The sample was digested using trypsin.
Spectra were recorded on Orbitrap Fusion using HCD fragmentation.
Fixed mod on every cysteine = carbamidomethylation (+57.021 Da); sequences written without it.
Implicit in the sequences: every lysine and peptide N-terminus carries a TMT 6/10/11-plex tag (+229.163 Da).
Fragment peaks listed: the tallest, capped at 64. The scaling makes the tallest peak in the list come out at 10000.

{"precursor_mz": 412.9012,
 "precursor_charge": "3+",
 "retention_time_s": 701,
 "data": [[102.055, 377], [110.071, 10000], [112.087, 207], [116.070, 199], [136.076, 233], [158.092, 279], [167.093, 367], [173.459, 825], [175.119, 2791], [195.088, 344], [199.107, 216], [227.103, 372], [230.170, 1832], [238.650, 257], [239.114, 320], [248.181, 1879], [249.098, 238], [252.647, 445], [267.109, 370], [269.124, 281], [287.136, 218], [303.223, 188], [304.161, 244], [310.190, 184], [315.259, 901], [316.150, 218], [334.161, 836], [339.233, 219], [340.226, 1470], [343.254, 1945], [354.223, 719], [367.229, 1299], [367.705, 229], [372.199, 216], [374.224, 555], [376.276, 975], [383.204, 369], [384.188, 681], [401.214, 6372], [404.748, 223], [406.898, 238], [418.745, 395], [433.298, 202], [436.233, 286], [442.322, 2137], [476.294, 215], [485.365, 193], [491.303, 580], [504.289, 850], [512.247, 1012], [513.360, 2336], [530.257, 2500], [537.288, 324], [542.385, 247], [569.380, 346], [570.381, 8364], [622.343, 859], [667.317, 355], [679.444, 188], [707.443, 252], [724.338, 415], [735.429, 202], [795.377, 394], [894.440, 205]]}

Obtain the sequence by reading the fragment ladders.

From precursor m/z 412.9012 and charge 3+, the neutral mass comes to 1235.682 Da.

The y series goes from the C-terminus, and its starting value is water plus a proton (19.018):
y1 175.119: +156.101 = R
y2 304.161: +129.042 = E
y3 401.214: +97.053 = P
y4 530.257: +129.043 = E
y5 667.317: +137.060 = H
y6 724.338: +57.021 = G
y7 795.377: +71.039 = A
y8 894.440: +99.063 = V
MH+ - last y ion: 342.25 = L/I with the terminal +229.16

b series (read from the N-terminus; start 1.007, a proton):
b1 343.254: +342.247 = L/I with the terminal +229.16
b2 442.322: +99.068 = V
b3 513.360: +71.038 = A
b4 570.381: +57.021 = G
b5 707.443: +137.062 = H

Peptide matched to the spectrum: IVAGHEPER, computed mass 1235.683 Da. Telling L from I takes more than these masses.

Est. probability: 99%
Peak annotations:
- imm(E), 102.055
- imm(H), 110.071
- imm(R-NH3), 112.087
- y1-NH3, 158.092
- int GH-CO, 167.093
- y1, 175.119
- int GH, 195.088
- int EP-CO, 199.107
- int EP, 227.103
- tag ion, 230.170
- int HE-CO, 239.114
- int HE-H2O, 249.098
- int HE, 267.109
- y2-NH3, 287.136
- y2, 304.161
- a1, 315.259
- y5²⁺, 334.161
- b1, 343.254
- b5²⁺, 354.223
- y3-H2O, 383.204
- y3-NH3, 384.188
- y3, 401.214
- prec-H2O³⁺, 406.898
- b6²⁺, 418.745
- b2, 442.322
- a3, 485.365
- y4-H2O, 512.247
- b3, 513.360
- y4, 530.257
- a4, 542.385
- b4, 570.381
- y5, 667.317
- a5, 679.444
- b5, 707.443
- y6, 724.338
- y7, 795.377
- y8, 894.440